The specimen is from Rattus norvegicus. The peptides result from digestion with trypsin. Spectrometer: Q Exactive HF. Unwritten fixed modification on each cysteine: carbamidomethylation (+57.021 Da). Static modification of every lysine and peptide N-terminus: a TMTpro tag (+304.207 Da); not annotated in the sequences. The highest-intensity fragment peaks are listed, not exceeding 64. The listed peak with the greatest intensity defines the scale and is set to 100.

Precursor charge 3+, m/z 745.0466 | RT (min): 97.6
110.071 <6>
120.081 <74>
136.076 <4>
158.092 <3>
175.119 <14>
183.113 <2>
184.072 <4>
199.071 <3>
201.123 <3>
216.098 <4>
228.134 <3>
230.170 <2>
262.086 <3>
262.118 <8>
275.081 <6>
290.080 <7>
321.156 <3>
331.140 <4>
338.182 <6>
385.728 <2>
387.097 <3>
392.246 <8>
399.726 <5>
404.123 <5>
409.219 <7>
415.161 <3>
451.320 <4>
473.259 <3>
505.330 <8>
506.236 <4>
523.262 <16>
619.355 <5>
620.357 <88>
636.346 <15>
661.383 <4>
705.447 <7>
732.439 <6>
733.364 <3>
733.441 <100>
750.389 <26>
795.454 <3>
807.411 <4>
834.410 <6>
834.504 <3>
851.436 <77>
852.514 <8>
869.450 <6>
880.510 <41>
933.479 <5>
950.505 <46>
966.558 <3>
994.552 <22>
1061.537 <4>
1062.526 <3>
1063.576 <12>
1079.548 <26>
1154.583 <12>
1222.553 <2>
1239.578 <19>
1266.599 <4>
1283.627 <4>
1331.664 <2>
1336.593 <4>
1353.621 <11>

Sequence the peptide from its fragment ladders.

The 3+ precursor at m/z 745.0466 corresponds to a neutral mass of 2232.118 Da.

y ions read from the C-terminal end; the starting point is water plus a proton (19.018):
y1 175.119: +156.101 = R
y2 338.182: +163.063 = Y
y3 409.219: +71.037 = A
y4 523.262: +114.043 = N
y5 636.346: +113.084 = L/I
y6 750.389: +114.043 = N
y7 851.436: +101.047 = T
y8 950.505: +99.069 = V
y9 1079.548: +129.043 = E
y10 1239.578: +160.030 = C(+57.02)
y11 1353.621: +114.043 = N
The gap from the last y ion to the whole peptide (MH+) is 879.50, which corresponds to an unassigned stretch

Reading the b ions from the N-terminus, with a proton (1.007) as the start:
b1 392.246: +391.239 = S with the terminal +304.21
b2 505.330: +113.084 = L/I
b3 620.357: +115.027 = D
b4 733.441: +113.084 = L/I
b5 880.510: +147.069 = F
b6 994.552: +114.042 = N
b7 1154.583: +160.031 = C(+57.02)
b8 1283.627: +129.044 = E

The match is SLDLFNCEVTNLNAYR (calculated mass 2232.117 Da). Caveat: nothing in these steps tells L from I.

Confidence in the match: 99%
Annotation:
immonium F: 120.08
immonium Y: 136.08
y1-NH3: 158.09
y1: 175.12
int(VT-H2O): 183.11
int(VT): 201.12
int(TN): 216.10
int(NL): 228.13
int(CE-CO): 262.09
int(FN): 262.12
int(NC): 275.08
int(CE): 290.08
y2-NH3: 321.16
y2: 338.18
b1: 392.25
int(NCE): 404.12
y3: 409.22
b2: 505.33
y4-NH3: 506.24
y4: 523.26
b3: 620.36
y5: 636.35
a4: 705.45
y6-NH3: 733.36
b4: 733.44
y6: 750.39
y7-NH3: 834.41
y7: 851.44
a5: 852.51
b5: 880.51
y8-NH3: 933.48
y8: 950.51
a6: 966.56
b6: 994.55
y9-H2O: 1061.54
y9-NH3: 1062.53
y9: 1079.55
b7: 1154.58
y10-NH3: 1222.55
y10: 1239.58
b8-NH3: 1266.60
b8: 1283.63
y11-NH3: 1336.59
y11: 1353.62